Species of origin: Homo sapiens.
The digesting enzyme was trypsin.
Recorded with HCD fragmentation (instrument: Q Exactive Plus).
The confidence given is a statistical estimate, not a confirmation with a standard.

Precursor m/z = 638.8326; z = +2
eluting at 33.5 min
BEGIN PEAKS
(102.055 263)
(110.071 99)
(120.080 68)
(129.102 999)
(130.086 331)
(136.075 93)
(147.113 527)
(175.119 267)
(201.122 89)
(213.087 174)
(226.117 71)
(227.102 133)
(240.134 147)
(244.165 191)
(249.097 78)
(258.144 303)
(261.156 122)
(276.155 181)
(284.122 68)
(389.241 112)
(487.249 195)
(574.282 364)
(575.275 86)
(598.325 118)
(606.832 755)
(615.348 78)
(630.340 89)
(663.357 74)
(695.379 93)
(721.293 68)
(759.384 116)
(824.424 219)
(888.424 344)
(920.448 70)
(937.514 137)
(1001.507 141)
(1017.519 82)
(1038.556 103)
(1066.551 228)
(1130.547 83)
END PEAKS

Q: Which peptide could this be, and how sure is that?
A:
  RINM(ox)VEELEK (99%)

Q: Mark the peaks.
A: 102.055 -> immonium E | 129.102 -> y1-H2O | 130.086 -> y1-NH3 | 147.113 -> y1 | 258.144 -> y2-H2O | 276.155 -> y2 | 389.241 -> y3 | 606.832 -> p-CH4SO 2+ | 630.340 -> b5 | 695.379 -> b6-CH4SO | 759.384 -> b6 | 824.424 -> b7-CH4SO | 888.424 -> b7 | 937.514 -> b8-CH4SO | 1001.507 -> b8 | 1066.551 -> b9-CH4SO | 1130.547 -> b9

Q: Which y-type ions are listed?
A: y1, y2 and y3.

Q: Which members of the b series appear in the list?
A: b5, b6, b7, b8 and b9.